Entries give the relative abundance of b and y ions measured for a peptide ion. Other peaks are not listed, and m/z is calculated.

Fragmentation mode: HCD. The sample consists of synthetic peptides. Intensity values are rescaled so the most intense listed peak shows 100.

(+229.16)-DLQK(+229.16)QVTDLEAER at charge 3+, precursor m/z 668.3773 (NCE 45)
175.1190; 100 = y1+ | 304.1616; 8 = y2+ |
345.1971; 79 = b1+ | 375.1987; 48 = y3+ |
458.2812; 26 = b2+ | 472.3025; 24 = b4++ |
504.2412; 7 = y4+ | 536.3318; 32 = b5++ |
585.8660; 10 = b6++ | 586.3398; 26 = b3+ |
617.3253; 74 = y5+ | 636.3898; 5 = b7++ |
693.9033; 57 = b8++ | 709.3961; 1 = y10++ |
732.3522; 7 = y6+ | 750.4453; 5 = b9++ |
773.4254; 1 = y11++ | 814.9666; 4 = b10++ |
829.9673; 3 = y12++ | 833.4000; 10 = y7+ |
915.0065; 2 = b12++ | 932.4683; 7 = y8+ |
1060.5270; 6 = y9+

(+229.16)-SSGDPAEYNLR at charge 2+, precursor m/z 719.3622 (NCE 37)
175.1190; 21 = y1+ | 288.2030; 5 = y2+ |
317.2022; 5 = b1+ | 402.2459; 2 = y3+ |
404.2343; 2 = b2+ | 461.2557; 3 = b3+ |
565.3093; 12 = y4+ | 576.2827; 68 = b4+ |
673.3354; 3 = b5+ | 744.3726; 11 = b6+ |
765.3890; 1 = y6+ | 862.4418; 100 = y7+ |
873.4152; 19 = b7+ | 977.4687; 1 = y8+ |
1034.4901; 2 = y9+ | 1036.4785; 4 = b8+ |
1121.5222; 3 = y10+ | 1150.5214; 5 = b9+ |
1263.6055; 4 = b10+

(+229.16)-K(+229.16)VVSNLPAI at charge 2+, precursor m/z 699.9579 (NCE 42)
132.1019; 2 = y1+ | 203.1390; 8 = y2+ |
300.1918; 23 = y3+ | 413.2758; 1 = y4+ |
436.8021; 38 = b4++ | 493.8236; 100 = b5++ |
550.3656; 16 = b6++ | 587.4281; 13 = b1+ |
598.8920; 1 = b7++ | 686.4965; 7 = b2+ |
785.5649; 5 = b3+ | 872.5970; 4 = b4+ |
986.6399; 20 = b5+ | 1099.7240; 3 = b6+

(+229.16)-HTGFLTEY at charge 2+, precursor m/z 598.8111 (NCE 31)
182.0812; 16 = y1+ | 311.1237; 4 = y2+ |
336.6870; 37 = b4++ | 367.2291; 13 = b1+ |
393.2290; 21 = b5++ | 412.1714; 4 = y3+ |
443.7528; 18 = b6++ | 468.2768; 7 = b2+ |
508.2741; 13 = b7++ | 525.2983; 25 = b3+ |
672.3667; 100 = b4+ | 785.4507; 57 = b5+ |
886.4984; 21 = b6+ | 1015.5410; 14 = b7+

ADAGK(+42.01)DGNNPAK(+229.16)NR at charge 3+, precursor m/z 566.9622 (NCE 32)
175.1190; 3 = y1+ | 187.0713; 14 = b2+ |
258.1085; 4 = b3+ | 289.1619; 2 = y2+ |
315.1299; 2 = b4+ | 359.2321; 1 = y4++ |
407.7585; 12 = y5++ | 464.7799; 3 = y6++ |
485.2354; 1 = b5+ | 521.8014; 4 = y7++ |
550.3121; 50 = y8++ | 607.8256; 100 = y9++ |
692.8784; 22 = y10++ | 721.3891; 59 = y11++ |
756.9077; 26 = y12++ | 814.4211; 5 = y13++

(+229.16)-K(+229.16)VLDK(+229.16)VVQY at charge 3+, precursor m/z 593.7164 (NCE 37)
182.0812; 49 = y1+ | 294.2177; 23 = b1++ |
310.1397; 8 = y2+ | 343.7519; 24 = b2++ |
400.2939; 16 = b3++ | 457.8074; 100 = b4++ |
587.4281; 9 = b1+ | 636.4363; 38 = b5++ |
685.9706; 49 = b6++ | 735.5048; 46 = b7++ |
799.5341; 13 = b8++ | 865.5345; 40 = y5+ |
914.6075; 29 = b4+ | 980.5614; 18 = y6+ |
1093.6455; 13 = y7+ | 1192.7139; 9 = y8+

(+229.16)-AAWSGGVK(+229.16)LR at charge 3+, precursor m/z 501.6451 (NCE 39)
175.1190; 100 = y1+ | 288.2030; 9 = y2+ |
301.2073; 48 = b1+ | 323.2341; 6 = y3++ |
372.2444; 74 = b2+ | 372.7683; 4 = y4++ |
401.2790; 7 = y5++ | 429.7898; 13 = y6++ |
473.3058; 17 = y7++ | 558.3237; 35 = b3+ |
566.3455; 37 = y8++ | 601.8640; 63 = y9++ |
608.3661; 85 = b8++ | 645.3558; 17 = b4+ |
645.4609; 4 = y3+ | 664.9082; 41 = b9++ |
702.3773; 9 = b5+ | 744.5293; 2 = y4+ |
759.3987; 37 = b6+ | 801.5508; 4 = y5+ |
858.4671; 6 = b7+ | 858.5723; 9 = y6+ |
945.6043; 26 = y7+ | 1131.6836; 7 = y8+ |
1202.7207; 4 = y9+

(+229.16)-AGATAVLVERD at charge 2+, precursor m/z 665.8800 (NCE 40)
134.0448; 2 = y1+ | 290.1459; 48 = y2+ |
301.2073; 29 = b1+ | 358.2288; 21 = b2+ |
401.2269; 2 = y7++ | 419.1885; 7 = y3+ |
429.2659; 18 = b3+ | 518.2569; 7 = y4+ |
530.3136; 31 = b4+ | 599.3613; 11 = b10++ |
601.3507; 100 = b5+ | 631.3409; 8 = y5+ |
700.4191; 91 = b6+ | 730.4094; 5 = y6+ |
801.4465; 7 = y7+ | 813.5032; 42 = b7+ |
902.4942; 7 = y8+ | 912.5716; 9 = b8+ |
973.5313; 4 = y9+ | 1030.5527; 15 = y10+ |
1041.6141; 7 = b9+

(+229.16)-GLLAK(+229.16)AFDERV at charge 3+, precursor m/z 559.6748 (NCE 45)
118.0863; 4 = y1+ | 274.1874; 26 = y2+ |
287.1917; 25 = b1+ | 400.2757; 40 = b2+ |
403.2299; 100 = y3+ | 471.3311; 34 = b5++ |
506.8496; 18 = b6++ | 513.3598; 33 = b3+ |
518.2569; 3 = y4+ | 580.3838; 11 = b7++ |
584.3969; 18 = b4+ | 637.8973; 60 = b8++ |
639.3744; 2 = y9++ | 665.3253; 3 = y5+ |
702.4186; 10 = b9++ | 736.3624; 6 = y6+

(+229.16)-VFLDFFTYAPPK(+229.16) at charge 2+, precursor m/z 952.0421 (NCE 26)
329.2386; 13 = b1+ | 376.2757; 14 = y1+ |
473.3285; 8 = y2+ | 476.3070; 8 = b2+ |
570.3813; 100 = y3+ | 589.3911; 8 = b3+ |
641.4184; 21 = y4+ | 704.4180; 27 = b4+ |
804.4817; 8 = y5+ | 851.4865; 11 = b5+ |
905.5294; 10 = y6+ | 998.5549; 11 = b6+ |
1052.5978; 6 = y7+ | 1099.6025; 9 = b7+ |
1199.6663; 9 = y8+ | 1262.6659; 9 = b8+ |
1314.6931; 4 = y9+ | 1333.7030; 36 = b9+ |
1427.7772; 2 = y10+ | 1574.8456; 3 = y11+

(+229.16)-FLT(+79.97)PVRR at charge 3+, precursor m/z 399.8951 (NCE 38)
166.1137; 2 = y2++ | 175.1190; 66 = y1+ |
215.6479; 2 = y3++ | 264.1743; 61 = y4++ |
331.2201; 5 = y2+ | 377.2386; 100 = b1+ |
430.2885; 7 = y3+ | 490.3227; 28 = b2+ |
527.3412; 9 = y4+

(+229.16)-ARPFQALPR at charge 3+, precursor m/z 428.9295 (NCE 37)
136.5895; 2 = y2++ | 175.1190; 61 = y1+ |
229.1579; 28 = b2++ | 272.1717; 54 = y2+ |
301.2073; 25 = b1+ | 351.2184; 15 = b4++ |
385.2558; 26 = y3+ | 414.7400; 10 = y7++ |
450.7663; 100 = b6++ | 456.2929; 90 = y4+ |
492.7905; 7 = y8++ | 507.3083; 54 = b7++ |
584.3515; 52 = y5+ | 701.4296; 3 = b4+ |
731.4199; 23 = y6+ | 828.4727; 71 = y7+ |
829.4882; 36 = b5+ | 900.5253; 16 = b6+ |
1013.6094; 5 = b7+

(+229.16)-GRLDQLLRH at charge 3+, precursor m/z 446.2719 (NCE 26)
156.0768; 38 = y1+ | 222.1500; 4 = b2++ |
312.1779; 1 = y2+ | 336.2055; 100 = b4++ |
425.2619; 6 = y3+ | 456.7769; 7 = b6++ |
513.3189; 13 = b7++ | 538.3460; 5 = y4+ |
591.3694; 26 = b8++ | 666.4045; 49 = y5+ |
671.4038; 2 = b4+